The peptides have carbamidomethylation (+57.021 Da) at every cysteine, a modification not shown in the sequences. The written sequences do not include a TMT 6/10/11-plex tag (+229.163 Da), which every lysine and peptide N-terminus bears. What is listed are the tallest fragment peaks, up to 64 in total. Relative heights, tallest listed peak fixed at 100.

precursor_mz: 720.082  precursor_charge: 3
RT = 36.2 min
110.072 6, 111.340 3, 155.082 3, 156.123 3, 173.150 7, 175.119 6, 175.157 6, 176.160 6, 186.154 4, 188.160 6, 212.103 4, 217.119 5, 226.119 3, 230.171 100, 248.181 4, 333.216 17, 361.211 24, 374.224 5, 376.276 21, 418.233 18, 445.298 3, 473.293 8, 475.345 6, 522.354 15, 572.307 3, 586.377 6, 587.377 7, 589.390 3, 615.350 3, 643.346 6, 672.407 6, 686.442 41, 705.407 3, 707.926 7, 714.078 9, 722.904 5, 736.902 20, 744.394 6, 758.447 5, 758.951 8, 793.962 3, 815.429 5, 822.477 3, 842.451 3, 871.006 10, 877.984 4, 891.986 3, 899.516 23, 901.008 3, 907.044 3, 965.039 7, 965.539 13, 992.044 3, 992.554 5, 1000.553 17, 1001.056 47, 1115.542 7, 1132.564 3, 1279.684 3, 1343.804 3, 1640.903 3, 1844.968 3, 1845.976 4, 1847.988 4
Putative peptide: MGPGATAGGGEKPNVK (0.99)
Formula: C85[13C]12H163N22[15N]3O27S | Theoretical neutral mass: 2157.2185 Da | Bond coverage: 12 of 15 | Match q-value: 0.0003 | From protein: RAB1A, member RAS oncogene family b (LOC100690603, A0A669ELX0) | Position in protein: 185-200 | Measured neutral mass: 2157.224 Da | Stretches of unproven order: G8-E11
Assignments:
110.072 6 = n/a, 111.340 3 = n/a, 155.082 3 = int GP, 156.123 3 = n/a, 173.150 7 = n/a, 175.119 6 = n/a, 175.157 6 = n/a, 176.160 6 = n/a, 186.154 4 = n/a, 188.160 6 = n/a, 212.103 4 = int PN, 217.119 5 = n/a, 226.119 3 = int PGA, 230.171 100 = cleaved tag, 248.181 4 = n/a, 333.216 17 = a1, 361.211 24 = b1, 374.224 5 = n/a, 376.276 21 = y1, 418.233 18 = b2, 445.298 3 = n/a, 473.293 8 = n/a, 475.345 6 = y2, 522.354 15 = y5++, 572.307 3 = b4, 586.377 6 = n/a, 587.377 7 = n/a, 589.390 3 = y3, 615.350 3 = a5, 643.346 6 = b5, 672.407 6 = y9++, 686.442 41 = y4, 705.407 3 = n/a, 707.926 7 = y10++, 714.078 9 = precursor-H2O+++, 722.904 5 = n/a, 736.902 20 = b12++, 744.394 6 = b6, 758.447 5 = y11++, 758.951 8 = y11++ iso1, 793.962 3 = y12++, 815.429 5 = b7, 822.477 3 = y13++, 842.451 3 = b14++, 871.006 10 = y14++, 877.984 4 = n/a, 891.986 3 = b15++, 899.516 23 = y15++, 901.008 3 = n/a, 907.044 3 = n/a, 965.039 7 = n/a, 965.539 13 = n/a, 992.044 3 = n/a, 992.554 5 = n/a, 1000.553 17 = n/a, 1001.056 47 = n/a, 1115.542 7 = b11, 1132.564 3 = n/a, 1279.684 3 = n/a, 1343.804 3 = y9, 1640.903 3 = n/a, 1844.968 3 = n/a, 1845.976 4 = n/a, 1847.988 4 = n/a

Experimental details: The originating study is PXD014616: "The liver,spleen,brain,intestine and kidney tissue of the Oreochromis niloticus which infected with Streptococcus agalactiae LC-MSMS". Origin (species): Oreochromis niloticus niloticus. Nile tilapia were infected with a virulent Streptococcus agalactiae strain (HN016) or its attenuated passage-derived strain (YM001), alongside uninfected controls, to study how the pathogen causes acute meningitis. Host tissues were analysed by TMT-labelled quantitative proteomics with high-pH peptide fractionation. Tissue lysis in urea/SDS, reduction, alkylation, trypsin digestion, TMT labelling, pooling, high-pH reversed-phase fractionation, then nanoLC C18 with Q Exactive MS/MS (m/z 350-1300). Experimental condition: fraction: 5. Peptides were produced with trypsin as the protease. Run on Q Exactive, fragmented with HCD.